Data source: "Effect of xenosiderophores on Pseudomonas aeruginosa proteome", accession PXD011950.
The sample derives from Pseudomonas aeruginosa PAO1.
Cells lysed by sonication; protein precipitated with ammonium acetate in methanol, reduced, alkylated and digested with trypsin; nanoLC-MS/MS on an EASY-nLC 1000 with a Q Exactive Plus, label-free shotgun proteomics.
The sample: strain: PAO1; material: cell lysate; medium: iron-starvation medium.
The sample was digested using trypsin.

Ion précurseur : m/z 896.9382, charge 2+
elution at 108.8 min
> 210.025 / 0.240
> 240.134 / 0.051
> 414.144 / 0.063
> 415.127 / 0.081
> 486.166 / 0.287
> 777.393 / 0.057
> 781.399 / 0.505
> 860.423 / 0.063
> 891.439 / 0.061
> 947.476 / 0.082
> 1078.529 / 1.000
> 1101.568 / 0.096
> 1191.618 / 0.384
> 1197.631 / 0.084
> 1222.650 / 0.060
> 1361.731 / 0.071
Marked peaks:
mz,ion
781.40,y6+
1078.53,y9+
1191.62,y10+
1361.73,y12+
414.14,b4-H2O+
415.13,b4-NH3+
486.17,b5-NH3+
Proposed sequence: QMGDAVLPAEPPEWPR (0.90)
Modified residues: none | Formula: C80H121N21O24S | Share of listed intensity explained: 75% | Bonds covered: 4 of 15 | Protein's organism: Pseudomonas aeruginosa | Observed mass: 1791.862 Da | Stretches of unproven order: Q1-D4, A5-V6, P8-E10, P11-R16